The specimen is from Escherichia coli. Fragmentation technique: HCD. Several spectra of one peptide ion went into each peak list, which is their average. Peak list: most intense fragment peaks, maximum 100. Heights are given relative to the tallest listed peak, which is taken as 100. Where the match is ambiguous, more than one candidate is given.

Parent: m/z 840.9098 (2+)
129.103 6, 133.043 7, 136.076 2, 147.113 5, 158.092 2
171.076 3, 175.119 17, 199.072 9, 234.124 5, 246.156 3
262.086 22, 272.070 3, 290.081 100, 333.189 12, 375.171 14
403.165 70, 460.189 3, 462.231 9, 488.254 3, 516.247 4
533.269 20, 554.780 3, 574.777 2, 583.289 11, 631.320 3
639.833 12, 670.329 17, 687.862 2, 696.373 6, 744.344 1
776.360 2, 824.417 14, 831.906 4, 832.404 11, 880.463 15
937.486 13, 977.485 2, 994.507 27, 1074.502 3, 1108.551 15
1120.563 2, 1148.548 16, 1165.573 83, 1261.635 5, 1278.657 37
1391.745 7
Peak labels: y1 +R 175.12; y2 +A 246.16; y3 +S 333.19; y4 +E 462.23; y5 +A 533.27; y6 +H 670.33; y8 +PL 880.46; y9 +G 937.49; y10 +G 994.51; y11 +N 1108.55; y11^2 554.78; y12 +G 1165.57; y12^2 583.29; y13 +I 1278.66; y13^2 639.83; y14 +I 1391.75; y14^2 696.37; b2 +C(+57.02)E 290.08; b3 +I 403.17; b4 +I 516.25; b11 1148.55; b11^2 574.78; y1-NH3 158.09; y10-NH3 977.49; y13-NH3 1261.64; y13-NH3^2 631.32; y14-NH3^2 687.86; b2-H2O 272.07; a1 133.04; a2 262.09; a3 375.17; a4 488.25; a11 1120.56; precursor-H2O^2 831.91; precursor-NH3^2 832.40
Leading candidate: C(+57.02)EIIGNGGPLHAESAR, 99%
PTMs: carbamidomethylation on C1
Explained intensity: 92%
Residues whose order the peaks leave open: C1-E2, P9-L10